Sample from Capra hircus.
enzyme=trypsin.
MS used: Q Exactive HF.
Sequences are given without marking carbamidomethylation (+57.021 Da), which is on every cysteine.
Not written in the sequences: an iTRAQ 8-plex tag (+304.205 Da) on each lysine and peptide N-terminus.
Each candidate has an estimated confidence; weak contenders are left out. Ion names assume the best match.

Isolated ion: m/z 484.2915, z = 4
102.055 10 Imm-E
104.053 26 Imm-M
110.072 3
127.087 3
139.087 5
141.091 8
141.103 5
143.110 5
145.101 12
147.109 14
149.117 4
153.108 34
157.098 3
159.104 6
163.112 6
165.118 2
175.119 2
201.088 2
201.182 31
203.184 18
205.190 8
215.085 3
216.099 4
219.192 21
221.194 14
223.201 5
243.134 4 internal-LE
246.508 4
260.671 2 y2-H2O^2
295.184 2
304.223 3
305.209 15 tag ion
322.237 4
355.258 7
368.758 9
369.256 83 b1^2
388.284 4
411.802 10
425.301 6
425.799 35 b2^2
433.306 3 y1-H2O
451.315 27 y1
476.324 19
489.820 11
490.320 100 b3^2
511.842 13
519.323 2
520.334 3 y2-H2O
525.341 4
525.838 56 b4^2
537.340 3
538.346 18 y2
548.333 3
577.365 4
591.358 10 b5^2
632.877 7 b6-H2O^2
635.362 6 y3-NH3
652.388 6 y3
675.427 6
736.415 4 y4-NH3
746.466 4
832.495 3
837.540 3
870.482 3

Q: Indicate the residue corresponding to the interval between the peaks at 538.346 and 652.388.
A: Delta = 114.042; match: asparagine (N) (residue mass 114.043).

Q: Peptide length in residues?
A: It contains 9 residues.

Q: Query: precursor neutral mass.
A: The neutral mass is 1933.137 Da, from (m/z − 1.00728) × 4.

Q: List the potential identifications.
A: KLEAMTNSK
Estimated probability: 0.99

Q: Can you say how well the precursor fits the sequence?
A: Calculated m/z 484.2931 implies an error of -3.4 ppm.

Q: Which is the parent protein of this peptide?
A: Vinculin (VCL, A0A452DLF4), residues 373 to 381; it is shared, with other genes numbering 4.

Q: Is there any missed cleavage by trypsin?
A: 1 skipped, after K1.